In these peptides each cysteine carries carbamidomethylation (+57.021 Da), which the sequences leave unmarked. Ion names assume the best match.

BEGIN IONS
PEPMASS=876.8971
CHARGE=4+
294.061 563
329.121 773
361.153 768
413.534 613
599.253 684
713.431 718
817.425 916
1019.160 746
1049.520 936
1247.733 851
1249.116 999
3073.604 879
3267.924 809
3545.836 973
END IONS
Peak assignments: y9 at 1049.520, y7 at 817.425, b4 at 361.153
Match: AGMTGMDDTEPDDIKMKLDEYVTMHEAFSVK (confidence 60%)

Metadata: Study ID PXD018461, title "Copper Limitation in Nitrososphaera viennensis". This one is from Nitrososphaera viennensis EN76. Sample conditions: strain: EN76; material: cells; treatment: copper limitation (TETA chelator); time: 13 days; extract: TRIzol protein extract. Protein digestion was performed with trypsin. The data come from Q Exactive Plus. Fragment m/z values are singly charged equivalents where a charge could be assigned, and as recorded otherwise.